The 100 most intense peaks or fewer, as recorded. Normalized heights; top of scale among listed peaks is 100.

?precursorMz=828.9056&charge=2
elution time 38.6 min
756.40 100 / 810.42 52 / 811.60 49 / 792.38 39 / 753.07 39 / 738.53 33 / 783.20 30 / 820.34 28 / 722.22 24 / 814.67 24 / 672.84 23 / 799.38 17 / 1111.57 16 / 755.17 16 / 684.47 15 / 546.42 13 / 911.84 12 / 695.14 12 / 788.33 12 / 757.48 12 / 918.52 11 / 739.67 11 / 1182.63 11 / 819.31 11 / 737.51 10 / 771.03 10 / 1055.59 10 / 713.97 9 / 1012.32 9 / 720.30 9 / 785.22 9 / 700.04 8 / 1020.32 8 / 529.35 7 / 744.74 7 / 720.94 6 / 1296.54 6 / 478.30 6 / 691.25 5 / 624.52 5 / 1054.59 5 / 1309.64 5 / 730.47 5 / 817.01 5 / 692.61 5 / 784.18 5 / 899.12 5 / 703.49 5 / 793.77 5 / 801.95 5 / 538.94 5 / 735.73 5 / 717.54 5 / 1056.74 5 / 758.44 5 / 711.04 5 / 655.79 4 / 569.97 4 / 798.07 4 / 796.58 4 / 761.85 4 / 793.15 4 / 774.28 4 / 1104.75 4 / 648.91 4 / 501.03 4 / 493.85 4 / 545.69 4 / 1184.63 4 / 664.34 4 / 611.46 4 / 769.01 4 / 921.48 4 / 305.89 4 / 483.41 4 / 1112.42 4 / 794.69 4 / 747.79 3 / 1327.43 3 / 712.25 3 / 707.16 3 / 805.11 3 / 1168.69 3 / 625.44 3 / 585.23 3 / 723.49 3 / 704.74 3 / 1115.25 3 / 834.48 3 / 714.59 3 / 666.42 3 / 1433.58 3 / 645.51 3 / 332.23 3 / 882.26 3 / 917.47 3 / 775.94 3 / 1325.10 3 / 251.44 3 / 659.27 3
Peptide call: VNVC(cam)EHC(cam)LVANHAK(+6) (high)
PTMs: carbamidomethylation on C4, carbamidomethylation on C7 and a heavy SILAC label on K14 | Molecular formula: C62[13C]6H111N23O21S2 | Calculated monoisotopic mass: 1655.7968 Da | Precursor mass error: -0.1 ppm | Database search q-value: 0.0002 | Source protein: Zinc finger protein-like 1 (Zfpl1, Q9DB43) | Taxon: Mus musculus
Annotated peaks: 529.35 y(5)-NH3, 546.42 y(5), 585.23 b(5)-NH3, 645.51 y(6), 672.84 y(11)^2, 722.22 b(6)-NH3 or y(12)^2, 753.07 b(13)^2, 918.52 y(8), 1055.59 y(9), 1056.74 y(9) iso1, 1111.57 b(9), 1112.42 b(9) iso1, 1182.63 b(10), 1184.63 y(10)

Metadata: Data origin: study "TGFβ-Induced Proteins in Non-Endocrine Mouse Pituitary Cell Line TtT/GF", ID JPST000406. In terms of species, the sample is from Mus musculus. Recorded for this sample: strain: TtT/GF; material: cultured cells; silac mix: vehicle (light) and TGFβ (heavy); fraction: fraction 16. Cleavage enzyme: trypsin. Acquired on LTQ Orbitrap. Fragment m/z values are accurate only to about 0.5.